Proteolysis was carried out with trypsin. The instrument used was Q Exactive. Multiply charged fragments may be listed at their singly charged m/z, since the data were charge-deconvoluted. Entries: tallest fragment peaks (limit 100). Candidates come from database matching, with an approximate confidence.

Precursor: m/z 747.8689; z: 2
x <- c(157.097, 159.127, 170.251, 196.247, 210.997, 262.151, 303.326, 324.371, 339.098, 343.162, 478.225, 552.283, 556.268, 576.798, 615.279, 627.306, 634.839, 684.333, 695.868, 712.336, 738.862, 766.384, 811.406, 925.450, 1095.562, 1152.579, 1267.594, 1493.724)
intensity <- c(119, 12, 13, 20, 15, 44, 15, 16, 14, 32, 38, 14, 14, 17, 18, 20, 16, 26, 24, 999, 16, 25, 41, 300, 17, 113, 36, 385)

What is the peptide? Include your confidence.
GVADGGINVPHSESR
Posterior probability: 99%

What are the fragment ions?
b2 at 157.097, y2 at 262.151, b4 at 343.162, y4 at 478.225, b7-H2O at 552.283, y11++ at 576.798, y5 at 615.279, b8 at 684.333, y6 at 712.336, parent-H2O++ at 738.862, y7 at 811.406, y8 at 925.450, y10 at 1095.562, y11 at 1152.579, y12 at 1267.594